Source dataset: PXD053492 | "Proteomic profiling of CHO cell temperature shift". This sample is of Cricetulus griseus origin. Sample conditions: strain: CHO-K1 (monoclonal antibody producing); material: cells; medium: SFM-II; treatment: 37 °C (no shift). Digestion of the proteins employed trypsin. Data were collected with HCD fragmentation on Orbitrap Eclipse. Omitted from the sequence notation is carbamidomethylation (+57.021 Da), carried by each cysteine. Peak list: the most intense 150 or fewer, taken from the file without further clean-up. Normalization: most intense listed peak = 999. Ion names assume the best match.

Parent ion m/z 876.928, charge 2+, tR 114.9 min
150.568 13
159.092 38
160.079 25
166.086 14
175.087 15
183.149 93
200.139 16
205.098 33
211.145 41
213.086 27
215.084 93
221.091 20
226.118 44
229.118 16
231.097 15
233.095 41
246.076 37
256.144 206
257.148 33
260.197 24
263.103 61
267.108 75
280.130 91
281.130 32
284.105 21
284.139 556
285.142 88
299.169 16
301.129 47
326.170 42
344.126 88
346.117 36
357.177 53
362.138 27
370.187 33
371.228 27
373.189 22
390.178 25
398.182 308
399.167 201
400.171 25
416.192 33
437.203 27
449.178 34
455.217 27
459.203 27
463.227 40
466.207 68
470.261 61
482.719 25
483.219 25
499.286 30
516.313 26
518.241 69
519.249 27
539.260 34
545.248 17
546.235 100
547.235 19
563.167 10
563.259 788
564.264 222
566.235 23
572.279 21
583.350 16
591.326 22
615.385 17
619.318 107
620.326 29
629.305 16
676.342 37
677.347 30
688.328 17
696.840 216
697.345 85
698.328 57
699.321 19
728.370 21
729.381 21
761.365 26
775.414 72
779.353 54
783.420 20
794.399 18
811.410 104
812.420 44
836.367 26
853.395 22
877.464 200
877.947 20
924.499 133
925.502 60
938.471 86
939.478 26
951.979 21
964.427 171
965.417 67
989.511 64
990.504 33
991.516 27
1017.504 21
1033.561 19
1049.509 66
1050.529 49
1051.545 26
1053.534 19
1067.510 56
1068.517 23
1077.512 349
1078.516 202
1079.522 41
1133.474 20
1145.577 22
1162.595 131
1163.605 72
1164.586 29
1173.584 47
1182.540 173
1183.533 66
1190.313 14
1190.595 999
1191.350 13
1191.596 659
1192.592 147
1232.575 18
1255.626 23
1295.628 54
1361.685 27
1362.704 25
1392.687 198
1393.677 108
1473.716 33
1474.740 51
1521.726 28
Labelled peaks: 1190.595 [b11], 563.259 [y4], 1191.596 [b11 iso1], 284.139 [PW internal], 1077.512 [b10], 398.182 [PWN internal], 564.264 [y4 iso1], 256.144 [PW-CO internal], 1078.516 [b10 iso1], 964.427 [b9], 1192.592 [b11 iso2], 1162.595 [a11], 619.318 [b6], 546.235 [y4-NH3], 183.149 [IP-CO internal], 280.130 [y2], 285.142 [PW internal iso1], 267.108 [b2], 1163.605 [a11 iso1], 466.207 [y3], 263.103 [y2-NH3], 779.353 [b7], 301.129 [WN internal], 326.170 [EPV internal], 1079.522 [b10 iso2], 211.145 [IP internal], 463.227 [b4], 159.092 [W immonium], 676.342 [y5], 346.117 [CGQ internal], 539.260 [b10++], 449.178 [y3-NH3], 1473.716 [b13], 416.192 [VGVC internal], 257.148 [PW-CO internal iso1], 281.130 [y2 iso1], 677.347 [y5 iso1], 620.326 [b6 iso1], 459.203 [CGQI internal], 836.367 [b8], 482.719 [b9++], 390.178 [b7++], 483.219 [b9++ iso1], 591.326 [a6], 547.235 [y4-NH3 iso1], 545.248 [y4-H2O], 299.169 [GQI internal], 166.086 [y1]
Top candidate: HEPVGVCGQIIPWNF
Probability correct: 99%
Lower-ranked matches: none
PTMs: only the fixed ones
Formula: C81H117N21O21S
Neutral mass: 1751.841 Da
Specificity: one end was not made by the enzyme
Residues whose order the peaks leave open: H1-E2, P3-V4, G5-V6